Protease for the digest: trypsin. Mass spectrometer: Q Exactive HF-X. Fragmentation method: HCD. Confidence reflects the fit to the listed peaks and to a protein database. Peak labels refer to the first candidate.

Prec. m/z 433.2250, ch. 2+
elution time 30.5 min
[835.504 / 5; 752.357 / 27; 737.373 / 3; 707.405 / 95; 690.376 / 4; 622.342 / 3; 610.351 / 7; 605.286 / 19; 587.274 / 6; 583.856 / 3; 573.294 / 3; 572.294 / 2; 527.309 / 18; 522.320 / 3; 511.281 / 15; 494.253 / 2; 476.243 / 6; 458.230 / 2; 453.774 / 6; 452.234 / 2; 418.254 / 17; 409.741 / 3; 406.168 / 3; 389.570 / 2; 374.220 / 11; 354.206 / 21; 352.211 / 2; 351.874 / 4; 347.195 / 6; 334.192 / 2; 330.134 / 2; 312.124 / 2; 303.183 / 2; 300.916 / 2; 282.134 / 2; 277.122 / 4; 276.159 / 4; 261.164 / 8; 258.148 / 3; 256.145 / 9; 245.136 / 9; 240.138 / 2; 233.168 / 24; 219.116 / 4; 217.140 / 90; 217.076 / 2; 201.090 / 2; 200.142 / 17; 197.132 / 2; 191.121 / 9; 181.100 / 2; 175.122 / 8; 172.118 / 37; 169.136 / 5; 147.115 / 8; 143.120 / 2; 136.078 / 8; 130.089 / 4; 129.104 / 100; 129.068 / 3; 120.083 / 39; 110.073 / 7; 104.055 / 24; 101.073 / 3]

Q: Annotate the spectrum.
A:
y1 +K: 147.115
y2 +E: 276.159
y3 +A: 347.195
y4 +E: 476.243
y5 +E: 605.286
y6 +F: 752.357
b2 +IF: 261.164
y1-H2O: 129.104
y1-NH3: 130.089
y2-H2O: 258.148
y4-H2O: 458.230
y5-H2O: 587.274
a2: 233.168
internal EEA-H2O: 312.124
internal EEA: 330.134
internal FEE: 406.168
immonium F: 120.083

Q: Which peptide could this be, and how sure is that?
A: IFEEAEK (confident)
Looks chimeric with: MIFAKPVHAQR [z=3] - y1 175.122, b2 245.136, y2 303.183, y3 374.220, y4 511.281, y5 610.351, y6 707.405, y7 835.504